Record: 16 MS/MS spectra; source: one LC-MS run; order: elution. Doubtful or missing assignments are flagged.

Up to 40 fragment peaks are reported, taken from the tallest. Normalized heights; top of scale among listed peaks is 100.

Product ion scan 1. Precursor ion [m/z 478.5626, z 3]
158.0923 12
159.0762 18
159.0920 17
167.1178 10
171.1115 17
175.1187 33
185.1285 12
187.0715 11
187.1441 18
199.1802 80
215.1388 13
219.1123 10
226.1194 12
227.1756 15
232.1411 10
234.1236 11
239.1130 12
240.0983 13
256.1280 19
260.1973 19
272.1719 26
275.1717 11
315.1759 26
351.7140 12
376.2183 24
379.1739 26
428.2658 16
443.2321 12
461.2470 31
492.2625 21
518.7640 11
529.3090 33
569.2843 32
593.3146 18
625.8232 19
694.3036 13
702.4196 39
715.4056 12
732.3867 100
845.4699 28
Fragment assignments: 175.12 (y1 +R) | 232.14 (y2 +G) | 379.17 (y3 +M[Oxidation]) | 492.26 (y4 +I) | 593.31 (y5 +T) | 694.30 (b6) | 158.09 (y1-NH3) | 315.18 (y3-CH4SO) | 529.31 (y5-CH4SO) | 226.12 (b2-H2O)
Leading candidate: DKETGYFTIM[Oxidation]GR
Match probability: 99%
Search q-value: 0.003
Residues whose order the peaks leave open: D1-Y6

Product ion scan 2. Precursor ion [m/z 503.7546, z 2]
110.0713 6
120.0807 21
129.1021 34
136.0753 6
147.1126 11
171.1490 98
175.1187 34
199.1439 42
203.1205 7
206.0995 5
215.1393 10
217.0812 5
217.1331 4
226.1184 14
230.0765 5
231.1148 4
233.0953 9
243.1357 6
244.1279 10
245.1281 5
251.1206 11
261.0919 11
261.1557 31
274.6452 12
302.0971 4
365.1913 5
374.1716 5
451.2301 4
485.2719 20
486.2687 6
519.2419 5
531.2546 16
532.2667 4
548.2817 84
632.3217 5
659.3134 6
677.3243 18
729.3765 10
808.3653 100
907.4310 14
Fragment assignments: 175.12 (y1 +R) | 451.23 (y3 +FE) | 548.28 (y4 +P) | 274.65 (y4++) | 677.32 (y5 +E) | 808.37 (y6 +M) | 907.43 (y7 +V) | 199.14 (b2 +VV) | 531.25 (y4-NH3) | 659.31 (y5-H2O) | 171.15 (a2) | 203.12 (int VM-CO) | 217.13 (int PF-CO) | 231.11 (int VM) | 233.10 (int ME-CO) | 245.13 (int PF) | 261.09 (int ME) | 374.17 (int EPF) | 120.08 (immonium F)
Leading candidate: VVMEPFER
Match probability: 99%
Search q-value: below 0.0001
Residues whose order the peaks leave open: F6-E7

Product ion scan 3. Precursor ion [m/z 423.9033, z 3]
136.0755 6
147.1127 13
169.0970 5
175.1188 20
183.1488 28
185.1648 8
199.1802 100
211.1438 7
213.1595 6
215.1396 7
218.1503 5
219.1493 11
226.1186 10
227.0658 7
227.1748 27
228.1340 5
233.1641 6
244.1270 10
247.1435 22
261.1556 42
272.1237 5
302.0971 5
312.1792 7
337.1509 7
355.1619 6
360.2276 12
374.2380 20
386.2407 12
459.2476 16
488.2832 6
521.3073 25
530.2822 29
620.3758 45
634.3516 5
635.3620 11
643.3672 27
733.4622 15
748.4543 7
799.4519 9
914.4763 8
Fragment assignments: 175.12 (y1 +R) | 312.18 (y2 +H) | 459.25 (y3 +F) | 530.28 (y4 +A) | 643.37 (y5 +L) | 799.45 (y7 +GV) | 914.48 (y8 +D) | 227.17 (b2 +LL) | 199.18 (a2) | 272.12 (int DGV) | 302.10 (int EDG)
Leading candidate: LLEDGVLAFHR
Match probability: 99%
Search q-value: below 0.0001
Residues whose order the peaks leave open: G5-V6

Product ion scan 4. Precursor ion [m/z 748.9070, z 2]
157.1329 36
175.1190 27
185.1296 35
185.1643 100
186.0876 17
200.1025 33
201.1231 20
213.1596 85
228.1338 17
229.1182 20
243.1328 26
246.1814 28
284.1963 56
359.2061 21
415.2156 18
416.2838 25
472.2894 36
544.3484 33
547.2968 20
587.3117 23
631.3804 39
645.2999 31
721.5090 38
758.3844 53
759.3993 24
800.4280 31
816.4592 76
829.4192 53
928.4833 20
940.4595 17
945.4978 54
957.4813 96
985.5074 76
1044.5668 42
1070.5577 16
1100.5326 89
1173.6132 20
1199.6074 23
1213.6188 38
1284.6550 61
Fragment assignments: 175.12 (y1 +R) | 359.21 (y3 +SP) | 472.29 (y4 +L) | 587.31 (y5 +D) | 800.43 (y7 +NV) | 928.48 (y8 +Q) | 985.51 (y9 +G) | 1100.53 (y10 +D) | 1213.62 (y11 +L) | 1284.66 (y12 +A) | 213.16 (b2 +VI) | 284.20 (b3 +A) | 185.16 (a2) | 157.13 (int IA-CO) | 185.13 (int IA) | 186.09 (int GQ) | 201.12 (int LS) | 229.12 (int LD) | 415.22 (int VDLS)
Leading candidate: VIALDGQNVDLSPR
Match probability: 99%
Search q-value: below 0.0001
Residues whose order the peaks leave open: V1-I2, N8-V9, S12-P13
Probable co-eluting peptide: KMQEQLAQIEVEGQSGAGLVK/3 at m/z 748.39, with 246.18 (y2) | 416.28 (y4) | 544.35 (y6) | 631.38 (y7) | 645.30 (b5) | 758.38 (b6) | 816.46 (y9) | 829.42 (b7) | 945.50 (y10) | 957.48 (b8) | 1044.57 (y11) | 1173.61 (y12) | 1199.61 (b10)

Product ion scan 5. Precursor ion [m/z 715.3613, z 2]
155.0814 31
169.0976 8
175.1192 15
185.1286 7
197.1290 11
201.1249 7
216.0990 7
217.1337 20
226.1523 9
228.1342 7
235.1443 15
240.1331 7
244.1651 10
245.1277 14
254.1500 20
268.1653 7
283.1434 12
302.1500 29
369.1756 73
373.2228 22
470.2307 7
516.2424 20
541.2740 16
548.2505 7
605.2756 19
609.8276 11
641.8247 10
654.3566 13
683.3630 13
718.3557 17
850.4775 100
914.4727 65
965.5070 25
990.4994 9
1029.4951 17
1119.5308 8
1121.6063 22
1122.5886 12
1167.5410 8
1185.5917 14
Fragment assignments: 175.12 (y1 +R) | 548.25 (y4 +PEM[Oxidation]) | 605.28 (y5 +G) | 718.36 (y6 +L) | 914.47 (y8 +PV) | 1029.50 (y9 +D) | 1185.59 (y11 +GV) | 641.82 (y12++ +P) | 245.13 (b2 +FP) | 302.15 (b3 +G) | 516.24 (b5 +VD) | 541.27 (y5-CH4SO) | 654.36 (y6-CH4SO) | 850.48 (y8-CH4SO) | 965.51 (y9-CH4SO) | 609.83 (y12-CH4SO++) | 217.13 (a2) | 683.36 (precursor-CH4SO++) | 254.15 (int PGV) | 268.17 (int LGP) | 369.18 (int PGVD)
Leading candidate: FPGVDPVLGPEM[Oxidation]R
Match probability: 99%
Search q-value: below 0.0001
Residues whose order the peaks leave open: P6-V7, P10-M12

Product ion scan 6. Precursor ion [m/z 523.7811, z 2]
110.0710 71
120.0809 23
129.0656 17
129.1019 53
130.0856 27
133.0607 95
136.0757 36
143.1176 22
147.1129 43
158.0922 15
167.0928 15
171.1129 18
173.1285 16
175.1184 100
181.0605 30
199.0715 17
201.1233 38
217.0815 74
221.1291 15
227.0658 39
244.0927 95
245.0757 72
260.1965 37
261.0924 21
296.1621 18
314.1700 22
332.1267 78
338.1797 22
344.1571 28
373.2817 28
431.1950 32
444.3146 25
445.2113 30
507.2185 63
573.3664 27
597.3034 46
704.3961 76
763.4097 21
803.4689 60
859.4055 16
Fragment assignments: 147.11 (y1 +K) | 260.20 (y2 +L) | 373.28 (y3 +L) | 444.31 (y4 +A) | 573.37 (y5 +E) | 704.40 (y6 +M) | 803.47 (y7 +V) | 244.09 (b2 +DQ) | 129.10 (y1-H2O) | 130.09 (y1-NH3) | 227.07 (b2-NH3) | 296.16 (int EAL-H2O) | 314.17 (int EAL) | 332.13 (int MEA) | 431.20 (int VMEA) | 445.21 (int MEAL)
Leading candidate: DQVMEALLK
Match probability: 99%
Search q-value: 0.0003
Residues whose order the peaks leave open: D1-Q2

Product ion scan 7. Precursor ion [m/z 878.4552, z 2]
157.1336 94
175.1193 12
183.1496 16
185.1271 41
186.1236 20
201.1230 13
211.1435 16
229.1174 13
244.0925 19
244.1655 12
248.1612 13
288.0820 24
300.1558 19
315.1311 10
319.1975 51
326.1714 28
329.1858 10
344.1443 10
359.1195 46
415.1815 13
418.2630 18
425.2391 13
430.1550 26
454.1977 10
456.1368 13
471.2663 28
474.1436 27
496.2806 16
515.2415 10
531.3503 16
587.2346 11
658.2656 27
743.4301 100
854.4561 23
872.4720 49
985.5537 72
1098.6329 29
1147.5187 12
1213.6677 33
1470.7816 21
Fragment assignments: 248.16 (y2 +TK) | 319.20 (y3 +A) | 418.26 (y4 +V) | 531.35 (y5 +L) | 743.43 (y7 +PD) | 872.47 (y8 +E) | 985.55 (y9 +I) | 1098.63 (y10 +I) | 1213.67 (y11 +D) | 185.13 (b2 +AI) | 300.16 (b3 +D) | 415.18 (b4 +D) | 658.27 (b7 +GAD) | 854.46 (y8-H2O) | 454.20 (b5-H2O) | 157.13 (a2) | 201.12 (int ID-CO) | 229.12 (int ID) | 244.09 (int DGA) | 288.08 (int DDG) | 326.17 (int PDL) | 344.14 (int IDD) | 359.12 (int DDGA) | 425.24 (int PDLV)
Leading candidate: AIDDGADIIEPDLVATK
Match probability: 99%
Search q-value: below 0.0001
Residues whose order the peaks leave open: A1-I2, G5-A6, P11-D12, T16-K17

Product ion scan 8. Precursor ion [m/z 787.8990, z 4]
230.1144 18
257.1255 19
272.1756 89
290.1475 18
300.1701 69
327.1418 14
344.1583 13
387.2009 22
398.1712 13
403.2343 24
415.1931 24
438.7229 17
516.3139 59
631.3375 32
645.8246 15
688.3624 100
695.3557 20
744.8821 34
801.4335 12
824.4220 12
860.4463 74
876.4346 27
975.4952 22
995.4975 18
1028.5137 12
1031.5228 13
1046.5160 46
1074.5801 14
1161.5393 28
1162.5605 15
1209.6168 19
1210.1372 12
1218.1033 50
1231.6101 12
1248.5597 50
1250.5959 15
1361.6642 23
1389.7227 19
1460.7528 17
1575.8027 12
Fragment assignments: 290.15 (y2 +DR) | 403.23 (y3 +I) | 516.31 (y4 +L) | 631.34 (y5 +D) | 688.36 (y6 +G) | 860.45 (y8 +AT) | 1046.52 (y10 +GE) | 1161.54 (y11 +D) | 1248.56 (y12 +S) | 1361.66 (y13 +L) | 1218.10 (y23++) | 300.17 (b2 +IW) | 387.20 (b3 +S) | 1028.51 (y10-H2O) | 975.50 (y18-H2O++) | 1209.62 (y23-NH3++) | 1250.60 (b25-H2O++) | 272.18 (a2) | 230.11 (int SAA) | 257.13 (int AAN) | 344.16 (int SAAN)
Leading candidate: IWSAANAPAALDRHDVVLSDGEATGDLIDR
Match probability: 90%
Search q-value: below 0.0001
Residues whose order the peaks leave open: I1-W2, A4-A7, P8-V17, G21-E22, A23-T24, D29-R30

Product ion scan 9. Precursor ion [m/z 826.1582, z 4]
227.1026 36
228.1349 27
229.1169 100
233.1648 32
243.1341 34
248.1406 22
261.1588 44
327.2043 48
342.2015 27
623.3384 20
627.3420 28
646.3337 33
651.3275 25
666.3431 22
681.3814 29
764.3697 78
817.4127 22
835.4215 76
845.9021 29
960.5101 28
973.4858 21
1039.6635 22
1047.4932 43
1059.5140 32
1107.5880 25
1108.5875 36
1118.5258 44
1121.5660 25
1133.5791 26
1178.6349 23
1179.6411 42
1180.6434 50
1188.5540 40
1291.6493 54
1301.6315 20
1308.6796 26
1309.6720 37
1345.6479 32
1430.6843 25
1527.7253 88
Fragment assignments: 623.34 (y5) | 835.42 (y7 +PD) | 1059.51 (y9 +SH) | 1188.55 (y10 +E) | 1301.63 (y11 +L) | 651.33 (y11++) | 1430.68 (y12 +E) | 1527.73 (y13 +P) | 764.37 (y13++) | 845.90 (y14++ +Y) | 327.20 (b3 +VVQ) | 817.41 (y7-H2O)
Leading candidate: VVQFLASHPM[Oxidation]VESVAYPELESHPDYELAK
Match probability: 90%
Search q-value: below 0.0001
Residues whose order the peaks leave open: V1-Q3, F4-A15, S21-H22, P23-D24, Y25-K29

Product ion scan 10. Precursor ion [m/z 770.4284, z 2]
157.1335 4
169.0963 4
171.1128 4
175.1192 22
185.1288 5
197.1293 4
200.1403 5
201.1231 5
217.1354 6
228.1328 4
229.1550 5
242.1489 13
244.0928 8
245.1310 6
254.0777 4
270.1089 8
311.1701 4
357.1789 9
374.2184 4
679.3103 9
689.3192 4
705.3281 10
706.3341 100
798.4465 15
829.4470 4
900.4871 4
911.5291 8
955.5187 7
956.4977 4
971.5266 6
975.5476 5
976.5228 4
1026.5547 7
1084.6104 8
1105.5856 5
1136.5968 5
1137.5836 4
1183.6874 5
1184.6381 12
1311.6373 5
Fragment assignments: 175.12 (y1 +R) | 829.45 (y8) | 900.49 (y9 +A) | 971.53 (y10 +A) | 1084.61 (y11 +L) | 1183.69 (y12 +V) | 244.09 (b2 +NE) | 357.18 (b3 +L)
Leading candidate: NELVLAAAQIAGVDR
Match probability: 99%
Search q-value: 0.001
Residues whose order the peaks leave open: N1-E2, A8-D14

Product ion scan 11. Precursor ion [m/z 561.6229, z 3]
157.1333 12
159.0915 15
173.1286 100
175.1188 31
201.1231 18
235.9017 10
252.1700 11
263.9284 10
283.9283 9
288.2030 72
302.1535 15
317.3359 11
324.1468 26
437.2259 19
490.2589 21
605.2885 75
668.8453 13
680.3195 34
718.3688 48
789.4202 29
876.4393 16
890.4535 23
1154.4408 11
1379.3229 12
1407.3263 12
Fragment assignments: 175.12 (y1 +R) | 288.20 (y2 +L) | 490.26 (y4 +SD) | 605.29 (y5 +D) | 718.37 (y6 +L) | 789.42 (y7 +A) | 890.45 (y8 +T) | 324.15 (b2 +WH) | 437.23 (b3 +L) | 680.32 (b6 +ADG) | 876.44 (b8-H2O) | 159.09 (immonium W)
Leading candidate: WHLADGLTALDSDLR
Match probability: 99%
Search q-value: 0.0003
Residues whose order the peaks leave open: W1-H2, A4-G6, S12-D13

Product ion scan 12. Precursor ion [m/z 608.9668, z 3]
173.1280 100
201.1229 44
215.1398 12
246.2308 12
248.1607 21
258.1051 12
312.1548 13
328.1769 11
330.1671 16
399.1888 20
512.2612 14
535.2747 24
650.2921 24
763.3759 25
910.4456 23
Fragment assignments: 248.16 (y2 +TK) | 535.27 (y5 +SAE) | 650.29 (y6 +D) | 763.38 (y7 +L) | 910.45 (y8 +F) | 201.12 (b2 +SI) | 330.17 (b3 +E) | 312.15 (b3-H2O) | 399.19 (b4-H2O) | 173.13 (a2)
Leading candidate: SIESIEQQFLDSAETK
Match probability: 90%
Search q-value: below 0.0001
Residues whose order the peaks leave open: S1-I2, S4-Q8, S12-E14, T15-K16

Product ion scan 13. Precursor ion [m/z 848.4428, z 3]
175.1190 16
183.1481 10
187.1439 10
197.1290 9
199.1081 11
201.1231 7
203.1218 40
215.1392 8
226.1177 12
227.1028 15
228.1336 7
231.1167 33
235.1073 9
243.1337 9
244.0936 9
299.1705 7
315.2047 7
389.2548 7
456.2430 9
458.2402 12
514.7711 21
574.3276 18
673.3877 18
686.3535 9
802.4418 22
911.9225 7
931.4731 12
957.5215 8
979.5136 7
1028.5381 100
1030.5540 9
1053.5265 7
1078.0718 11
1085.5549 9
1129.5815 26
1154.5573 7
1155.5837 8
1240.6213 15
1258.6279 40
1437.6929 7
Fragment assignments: 175.12 (y1 +R) | 389.25 (y3 +TL) | 574.33 (y5 +AN) | 673.39 (y6 +V) | 802.44 (y7 +E) | 931.47 (y8 +E) | 1028.54 (y9 +P) | 514.77 (y9++) | 1129.58 (y10 +T) | 1258.63 (y11 +E) | 231.12 (b2 +VM) | 458.24 (b5 +VGA) | 686.35 (b7 +ID) | 957.52 (b10 +VAT) | 1240.62 (y11-H2O) | 1053.53 (b11-H2O) | 1155.58 (b12-NH3) | 203.12 (a2) | 187.14 (int TI-CO) | 197.13 (int TI-H2O) | 199.11 (int TP) | 215.14 (int TI) | 227.10 (int PE) | 228.13 (int VGA) | 243.13 (int IE)
Leading candidate: VMVGAIDVATNTIETPEEVANTLR
Match probability: 99%
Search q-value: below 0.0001
Residues whose order the peaks leave open: V1-M2, V3-A5, I6-D7, V8-T10, N11-I13, A20-N21, T22-L23

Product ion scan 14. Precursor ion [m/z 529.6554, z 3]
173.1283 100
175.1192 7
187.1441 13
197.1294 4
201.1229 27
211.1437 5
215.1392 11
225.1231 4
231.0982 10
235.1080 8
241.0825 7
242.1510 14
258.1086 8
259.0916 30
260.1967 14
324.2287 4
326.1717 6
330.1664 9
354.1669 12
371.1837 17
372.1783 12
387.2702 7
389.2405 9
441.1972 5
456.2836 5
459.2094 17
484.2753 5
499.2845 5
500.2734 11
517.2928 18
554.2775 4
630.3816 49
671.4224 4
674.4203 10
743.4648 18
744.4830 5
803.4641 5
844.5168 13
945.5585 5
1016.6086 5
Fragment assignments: 175.12 (y1 +R) | 387.27 (y3 +VI) | 674.42 (y6 +SSL) | 803.46 (y7 +E)
Leading candidate: APLLIYLESSLVIR
Match probability: 90%
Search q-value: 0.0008
Residues whose order the peaks leave open: A1-L7, S9-L11, V12-I13
Probable co-eluting peptide: SIEEIATTILQEIK/3 at m/z 529.97, with 201.12 (b2) | 260.20 (y2) | 330.17 (b3) | 389.24 (y3) | 459.21 (b4) | 630.38 (y5) | 743.46 (y6) | 844.52 (y7) | 945.56 (y8)

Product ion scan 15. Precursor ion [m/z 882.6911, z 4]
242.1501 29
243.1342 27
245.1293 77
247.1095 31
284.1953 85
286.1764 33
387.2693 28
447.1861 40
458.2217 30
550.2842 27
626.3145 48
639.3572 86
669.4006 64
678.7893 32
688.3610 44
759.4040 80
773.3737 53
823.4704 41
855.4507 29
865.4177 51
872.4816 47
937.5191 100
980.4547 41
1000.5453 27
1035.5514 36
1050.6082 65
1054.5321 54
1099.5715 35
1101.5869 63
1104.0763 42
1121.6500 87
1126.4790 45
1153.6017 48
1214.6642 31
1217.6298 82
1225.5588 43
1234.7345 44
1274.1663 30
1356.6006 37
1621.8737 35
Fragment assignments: 688.36 (y6) | 759.40 (y7 +A) | 872.48 (y8 +L) | 1000.55 (y9 +Q) | 1101.59 (y10 +T) | 1214.66 (y11 +I) | 855.45 (y8-NH3) | 247.11 (b2-H2O)
Leading candidate: YTLFITDTFVNDDPSAEELAAITQLAAEEIAR
Match probability: 60%

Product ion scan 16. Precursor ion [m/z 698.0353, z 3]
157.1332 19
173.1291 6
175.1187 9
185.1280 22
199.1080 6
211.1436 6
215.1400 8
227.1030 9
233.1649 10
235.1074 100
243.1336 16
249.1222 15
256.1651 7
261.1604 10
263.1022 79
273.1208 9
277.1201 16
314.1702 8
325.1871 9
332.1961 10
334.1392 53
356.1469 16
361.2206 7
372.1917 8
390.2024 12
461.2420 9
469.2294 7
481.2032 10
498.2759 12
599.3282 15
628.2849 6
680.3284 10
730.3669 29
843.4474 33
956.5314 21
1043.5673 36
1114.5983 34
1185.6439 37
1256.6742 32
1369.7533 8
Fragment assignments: 175.12 (y1 +R) | 361.22 (y3 +VS) | 498.28 (y4 +H) | 599.33 (y5 +T) | 730.37 (y6 +M) | 843.45 (y7 +I) | 956.53 (y8 +L) | 1043.57 (y9 +S) | 1114.60 (y10 +A) | 1185.64 (y11 +A) | 1256.67 (y12 +A) | 1369.75 (y13 +L) | 263.10 (b2 +DF) | 334.14 (b3 +A) | 235.11 (a2) | 157.13 (int AI-CO) | 185.13 (int AI) | 215.14 (int IE-CO) | 233.16 (int FL-CO) | 243.13 (int IE) | 249.12 (int EF-CO) | 256.17 (int LAA) | 261.16 (int FL) | 277.12 (int EF) | 314.17 (int AIE) | 332.20 (int FAI) | 372.19 (int IEF-H2O) | 390.20 (int IEF) | 461.24 (int FAIE)
Leading candidate: DFAIEFLAAASLIMTHVSR
Match probability: 99%
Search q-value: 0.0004
Residues whose order the peaks leave open: D1-F2, I4-F6, V17-S18

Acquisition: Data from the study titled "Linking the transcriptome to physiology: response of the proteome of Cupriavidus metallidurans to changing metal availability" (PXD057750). The sample was taken from Cupriavidus metallidurans CH34. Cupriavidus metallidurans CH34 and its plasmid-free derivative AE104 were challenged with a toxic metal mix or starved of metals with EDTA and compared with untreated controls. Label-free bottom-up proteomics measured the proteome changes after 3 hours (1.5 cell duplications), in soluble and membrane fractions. Sample details: medium: Tris-buffered mineral salt medium with sodium gluconate. The proteins had been digested by trypsin. The spectra come from Orbitrap Exploris 480, and fragmentation was by HCD.